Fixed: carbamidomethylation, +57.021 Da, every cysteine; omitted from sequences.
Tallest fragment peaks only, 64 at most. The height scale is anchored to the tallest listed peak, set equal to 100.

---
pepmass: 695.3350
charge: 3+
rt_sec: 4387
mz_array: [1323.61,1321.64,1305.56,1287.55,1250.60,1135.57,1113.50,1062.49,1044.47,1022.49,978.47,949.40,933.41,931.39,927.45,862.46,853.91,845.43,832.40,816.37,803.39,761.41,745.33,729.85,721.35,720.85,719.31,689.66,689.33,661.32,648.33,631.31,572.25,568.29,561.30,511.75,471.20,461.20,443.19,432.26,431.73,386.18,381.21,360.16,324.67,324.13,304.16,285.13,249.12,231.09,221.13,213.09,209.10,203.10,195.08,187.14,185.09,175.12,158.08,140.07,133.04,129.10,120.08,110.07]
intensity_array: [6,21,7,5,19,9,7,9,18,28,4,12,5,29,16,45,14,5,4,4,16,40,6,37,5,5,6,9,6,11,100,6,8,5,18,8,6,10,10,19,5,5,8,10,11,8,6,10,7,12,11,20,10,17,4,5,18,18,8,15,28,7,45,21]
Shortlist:
#1 ETFTFHADICTLSEKER (confidence 0.99)
Modified residues: only the fixed ones
Monoisotopic mass: 2082.9681 Da
Bonds covered: 15 of 16
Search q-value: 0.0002
From protein: Albumin (ALB, P02768)
Protein positions: 529-545
Neutral mass: 2082.983 Da
Peptide ends: one end was not made by the enzyme
Order taken from the database: E1-T2
Fragment assignments: 175.12 y1, 304.16 y2, 432.26 y3, 561.30 y4, 648.33 y5, 324.67 y5(2+), 761.41 y6, 381.21 y6(2+), 862.46 y7, 431.73 y7(2+), 1022.49 y8, 511.75 y8(2+), 1135.57 y9, 568.29 y9(2+), 1250.60 y10, 1321.64 y11, 661.32 y11(2+), 729.85 y12(2+), 803.39 y13(2+), 853.91 y14(2+), 927.45 y15(2+), 231.09 b2, 949.40 b8, 1062.49 b9, 631.31 y5-NH3, 845.43 y7-NH3, 720.85 y12-H2O(2+), 721.35 y12-NH3(2+), 213.09 b2-H2O, 360.16 b3-H2O, 461.20 b4-H2O, 745.33 b6-H2O, 816.37 b7-H2O, 931.39 b8-H2O, 1044.47 b9-H2O, 1305.56 b11-H2O, 203.10 a2, 689.33 precursor-H2O(3+), 689.66 precursor-NH3(3+), 209.10 HA internal, 221.13 TF-CO internal, 249.12 TF internal, 285.13 FH internal, 324.13 HAD internal, 386.18 TFH internal, 471.20 FHAD internal, 110.07 H immonium, 120.08 F immonium, 133.04 C(cam) immonium

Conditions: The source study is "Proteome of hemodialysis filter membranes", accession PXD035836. The specimen is from Homo sapiens. Experimental condition: material: hemodialysis membrane eluate; clinical group: end stage renal disease; treatment: hemodialysis; extract: chaotropic buffer elution; time: day 9; method: Orbitrap Exploris 480 with FAIMS. Digestion: trypsin. The spectra were recorded with HCD fragmentation.